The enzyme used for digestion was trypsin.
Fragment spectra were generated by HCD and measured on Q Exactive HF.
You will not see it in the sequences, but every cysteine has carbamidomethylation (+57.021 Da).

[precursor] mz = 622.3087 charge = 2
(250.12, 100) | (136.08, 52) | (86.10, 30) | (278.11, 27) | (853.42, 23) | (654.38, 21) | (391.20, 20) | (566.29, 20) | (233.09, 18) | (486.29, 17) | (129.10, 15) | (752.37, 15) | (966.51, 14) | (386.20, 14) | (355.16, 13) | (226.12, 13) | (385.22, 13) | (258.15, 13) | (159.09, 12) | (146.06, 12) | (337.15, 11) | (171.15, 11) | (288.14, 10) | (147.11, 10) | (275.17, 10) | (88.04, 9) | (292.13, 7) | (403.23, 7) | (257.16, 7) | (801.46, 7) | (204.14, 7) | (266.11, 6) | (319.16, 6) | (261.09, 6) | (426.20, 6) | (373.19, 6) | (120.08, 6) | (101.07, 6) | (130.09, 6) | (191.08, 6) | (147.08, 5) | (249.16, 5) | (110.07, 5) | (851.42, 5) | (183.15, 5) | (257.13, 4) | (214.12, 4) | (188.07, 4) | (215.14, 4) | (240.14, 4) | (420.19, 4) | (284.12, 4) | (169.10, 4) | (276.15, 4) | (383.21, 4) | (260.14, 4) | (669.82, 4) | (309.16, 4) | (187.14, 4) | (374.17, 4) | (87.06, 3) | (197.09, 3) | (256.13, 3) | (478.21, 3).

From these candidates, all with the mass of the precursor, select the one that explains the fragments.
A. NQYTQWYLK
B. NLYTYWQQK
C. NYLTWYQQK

Best fit: C

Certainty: 0.99
Labelled peaks: 86.10 imm. L/I, 87.06 a1, 101.07 imm. Q, 129.10 y1-H2O, 130.09 y1-NH3, 136.08 imm. Y, 147.11 y1, 159.09 imm. W, 187.14 LT-CO internal, 215.14 LT internal, 250.12 a2, 257.13 QQ internal, 257.16 y2-H2O, 258.15 y2-NH3, 260.14 TW-CO internal, 261.09 b2-NH3, 275.17 y2, 278.11 b2, 288.14 TW internal, 292.13 YQ internal, 373.19 b3-H2O, 374.17 b3-NH3, 385.22 y3-H2O, 386.20 y3-NH3, 391.20 b3, 403.23 y3, 420.19 YQQ internal, 478.21 WYQ internal, 566.29 y4, 752.37 y5, 853.42 y6, 966.51 y7